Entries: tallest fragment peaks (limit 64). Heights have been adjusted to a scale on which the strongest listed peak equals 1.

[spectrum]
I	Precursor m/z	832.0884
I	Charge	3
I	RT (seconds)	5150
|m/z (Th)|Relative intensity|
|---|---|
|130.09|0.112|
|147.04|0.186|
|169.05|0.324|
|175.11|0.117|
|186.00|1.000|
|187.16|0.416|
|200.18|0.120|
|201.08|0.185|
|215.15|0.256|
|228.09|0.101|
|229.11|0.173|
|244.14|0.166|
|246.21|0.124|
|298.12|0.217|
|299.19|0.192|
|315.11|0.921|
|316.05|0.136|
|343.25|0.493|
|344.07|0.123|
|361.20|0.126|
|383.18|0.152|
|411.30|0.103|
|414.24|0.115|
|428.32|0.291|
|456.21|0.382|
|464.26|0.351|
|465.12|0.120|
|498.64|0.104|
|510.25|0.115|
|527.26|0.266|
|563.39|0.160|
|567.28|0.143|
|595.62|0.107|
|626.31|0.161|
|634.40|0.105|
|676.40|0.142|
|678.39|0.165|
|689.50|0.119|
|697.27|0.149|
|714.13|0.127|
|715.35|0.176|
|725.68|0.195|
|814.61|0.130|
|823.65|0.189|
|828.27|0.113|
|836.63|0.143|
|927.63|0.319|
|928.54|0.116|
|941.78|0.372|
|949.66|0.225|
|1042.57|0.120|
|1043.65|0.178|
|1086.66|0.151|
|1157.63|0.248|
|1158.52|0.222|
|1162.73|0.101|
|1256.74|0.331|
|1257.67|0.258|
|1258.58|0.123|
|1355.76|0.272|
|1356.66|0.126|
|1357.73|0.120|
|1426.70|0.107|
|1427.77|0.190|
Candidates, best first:
* ANEIGQPMNIAVVDDGGHLVAFAR (confidence 99%)
Mods: none
Formula: C108H172N32O34S
Theoretical neutral mass: 2493.2434 Da
Precursor error: -0.0 ppm
Explained intensity: 51%
Cleavages seen: 15 of 23
Protein: Protein glcG (MSMEI_1507, I7F8U3)
Residues: 20-43
Order taken from the database: A1-N2, G5-Q6, P7-I10, G16-H18, A21-F22
Assignments: b2-NH3 (169.05), y1 (175.11), b2 (186.00), y2-NH3 (229.11), y2 (246.21), b3-NH3 (298.12), b3 (315.11), b4-NH3 (411.30), b4 (428.32), y4 (464.26), y4 M+1 (465.12), y5 (563.39), y6 (676.40), y13++ (678.39), y14++ (714.13), y9 (927.63), y9 M+1 (928.54), y18++ (941.78), y10 (1042.57), y11 (1157.63), y11 M+1 (1158.52), y12 (1256.74), y12 M+1 (1257.67), y13 (1355.76), y13 M+1 (1356.66), y14 (1426.70)

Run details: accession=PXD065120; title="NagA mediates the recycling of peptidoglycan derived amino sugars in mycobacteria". Species: Mycolicibacterium smegmatis. The sample: material: whole cells; medium: Middlebrook 7H9; time: mid-exponential phase (OD600 0.8); genotype: nagA deletion mutant. Proteins were subjected to digestion with trypsin. Measurements were performed with Orbitrap Fusion as the instrument. The fragment scans are low resolution (about ±0.5 m/z).